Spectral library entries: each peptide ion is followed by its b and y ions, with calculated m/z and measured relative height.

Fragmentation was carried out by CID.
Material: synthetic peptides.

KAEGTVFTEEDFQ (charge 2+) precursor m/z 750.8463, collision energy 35
294.145	160	y2
329.182	50	b3
386.203	20	b4
409.172	70	y3
487.251	120	b5
538.214	170	y4
546.764	20	b10^2
586.320	679	b6
604.278	210	b11^2
667.257	240	y5
677.812	340	b12^2
733.388	999	b7
768.305	370	y6
834.436	360	b8
915.373	699	y7
963.478	380	b9
1014.441	140	y8
1092.521	290	b10
1115.489	20	y9
1172.511	70	y10
1207.548	380	b11
1301.553	60	y11
1354.616	789	b12
1372.590	20	y12

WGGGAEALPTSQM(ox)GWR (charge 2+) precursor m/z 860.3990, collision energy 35
418.220	20	y3
429.188	20	b5
489.727	10	y8^2
546.269	60	y9^2
558.231	40	b6
565.255	30	y4
581.787	20	y10^2
629.268	50	b7
646.309	20	y11^2
681.827	20	y12^2
693.314	20	y5
710.338	40	y13^2
738.849	50	y14^2
742.352	290	b8
767.359	70	y15^2
780.346	50	y6
839.405	170	b9
881.393	20	y7
940.452	40	b10
978.446	999	y8
1027.484	20	b11
1091.530	160	y9
1155.543	20	b12
1162.567	170	y10
1291.610	40	y11
1302.578	20	b13
1359.600	10	b14
1362.647	20	y12
1545.679	30	b15

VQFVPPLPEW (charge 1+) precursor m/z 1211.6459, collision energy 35
431.193	40	y3
641.329	10	y5
738.382	999	y6
781.461	210	b7
837.451	70	y7
984.519	20	y8
1007.556	50	b9

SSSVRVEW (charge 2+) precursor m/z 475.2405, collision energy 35
175.071	140	b2
205.097	529	y1
262.103	80	b3
334.140	70	y2
344.692	350	y5^2
361.172	30	b4
373.196	50	b7^2
388.208	140	y6^2
431.725	70	y7^2
433.208	70	y3
517.273	120	b5
589.309	220	y4
616.341	180	b6
688.378	280	y5
745.384	999	b7
775.410	529	y6
862.442	10	y7

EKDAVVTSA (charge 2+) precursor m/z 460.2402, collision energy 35
177.087	350	y2
258.145	40	b2
272.142	20	b5^2
278.135	999	y3
372.200	60	b7^2
377.203	739	y4
395.719	30	y8^2
415.716	390	b8^2
444.209	70	b4
476.271	60	y5
543.277	320	b5
547.309	40	y6
642.346	500	b6
662.336	60	y7
743.393	280	b7
790.430	20	y8
830.425	40	b8

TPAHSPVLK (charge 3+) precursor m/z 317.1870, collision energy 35
147.113	32	y1
199.108	64	b2
204.106	32	b4^2
228.663	129	y4^2
247.622	161	b5^2
272.179	193	y5^2
296.148	161	b6^2
340.708	64	y6^2
376.227	354	y7^2
402.224	64	b8^2
407.204	97	b4
424.753	999	y8^2
456.318	161	y4

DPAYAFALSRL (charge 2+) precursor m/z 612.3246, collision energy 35
284.124	200	b3
288.203	114	y2
375.235	228	y3
447.187	228	b4
488.319	200	y4
518.225	342	b5
546.777	999	b10^2
554.811	57	y10^2
559.356	257	y5
665.293	171	b6
706.425	457	y6
736.330	228	b7
777.462	571	y7
849.414	314	b8
936.446	143	b9
940.525	200	y8
1011.562	57	y9
1092.547	86	b10

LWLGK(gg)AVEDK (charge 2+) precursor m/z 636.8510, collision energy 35
262.140	80	y2
300.171	549	b2
391.182	120	y3
392.229	20	b6^2
413.255	110	b3
441.763	10	b7^2
470.276	40	b4
487.269	210	y8^2
490.251	110	y4
561.288	170	y5
580.309	290	y9^2
712.414	110	b5
783.451	70	b6
803.426	80	y6
860.447	689	y7
882.520	180	b7
973.531	999	y8
1011.562	160	b8
1126.589	70	b9
1159.611	10	y9